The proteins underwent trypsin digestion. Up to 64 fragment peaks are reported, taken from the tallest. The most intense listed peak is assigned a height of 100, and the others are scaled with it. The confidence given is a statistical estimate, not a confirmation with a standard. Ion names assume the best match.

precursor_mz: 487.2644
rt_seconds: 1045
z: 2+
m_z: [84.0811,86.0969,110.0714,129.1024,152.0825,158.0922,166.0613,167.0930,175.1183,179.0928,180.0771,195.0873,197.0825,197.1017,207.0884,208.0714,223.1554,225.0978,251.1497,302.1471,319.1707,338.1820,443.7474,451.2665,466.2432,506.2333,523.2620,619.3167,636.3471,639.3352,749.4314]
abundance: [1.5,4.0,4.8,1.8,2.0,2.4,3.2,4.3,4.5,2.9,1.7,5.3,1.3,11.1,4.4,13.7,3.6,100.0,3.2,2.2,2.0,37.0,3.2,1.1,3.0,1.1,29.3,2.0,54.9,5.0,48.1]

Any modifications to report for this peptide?
Modifications to report: none.

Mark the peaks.
imm(L/I) 86.0969; imm(H) 110.0714; y(1)-NH3 158.0922; y(1) 175.1183; a(2) 197.1017; b(2)-H2O 207.0884; HI-CO internal 223.1554; b(2) 225.0978; HI internal 251.1497; y(3)-NH3 302.1471; y(3) 319.1707; b(3) 338.1820; y(8) 2+ 443.7474; b(4) 451.2665; y(4) 466.2432; y(5)-NH3 506.2333; y(5) 523.2620; y(6)-NH3 619.3167; y(6) 636.3471; y(7) 749.4314

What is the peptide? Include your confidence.
SHIIGFSGR (confidence 0.99)

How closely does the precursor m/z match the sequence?
Theory gives m/z 487.2643; the error is then +0.1 ppm.

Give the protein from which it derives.
Amidase domain-containing protein (SMACR_06652, A0A8S8ZT50), residues 429 to 437.

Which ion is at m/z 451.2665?
Identity of m/z 451.2665: b(4) - the first 4 residues (SHII), charge 1+.